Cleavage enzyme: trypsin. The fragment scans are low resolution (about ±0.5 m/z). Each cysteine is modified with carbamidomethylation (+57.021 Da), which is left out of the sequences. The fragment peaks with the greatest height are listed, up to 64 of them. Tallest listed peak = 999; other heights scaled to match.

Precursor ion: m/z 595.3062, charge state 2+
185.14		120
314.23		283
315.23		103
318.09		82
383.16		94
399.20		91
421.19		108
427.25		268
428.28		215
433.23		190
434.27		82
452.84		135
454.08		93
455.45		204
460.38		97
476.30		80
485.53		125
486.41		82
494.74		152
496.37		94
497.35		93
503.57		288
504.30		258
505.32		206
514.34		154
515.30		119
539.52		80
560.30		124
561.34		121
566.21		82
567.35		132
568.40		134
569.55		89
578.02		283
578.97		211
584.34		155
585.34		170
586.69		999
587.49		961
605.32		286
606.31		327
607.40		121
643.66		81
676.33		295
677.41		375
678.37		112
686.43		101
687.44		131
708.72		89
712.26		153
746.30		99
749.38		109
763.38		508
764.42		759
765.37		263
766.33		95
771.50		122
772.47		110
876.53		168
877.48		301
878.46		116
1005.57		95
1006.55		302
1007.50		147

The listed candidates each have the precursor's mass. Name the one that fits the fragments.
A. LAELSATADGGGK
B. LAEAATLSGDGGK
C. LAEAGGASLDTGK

A

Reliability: 99%
Fragment matches: b(2) (185.14); b(3) (314.23); y(4) (318.09); a(4) (399.20); b(4) (427.25); y(5) (433.23); b(5)-H2O (496.37); y(6) (504.30); b(5) (514.34); b(6)-H2O (567.35); b(6) (585.34); parent-H2O++ (586.69); y(7) (605.32); y(8) (676.33); b(7) (686.43); y(9) (763.38); y(10) (876.53); y(11) (1005.57)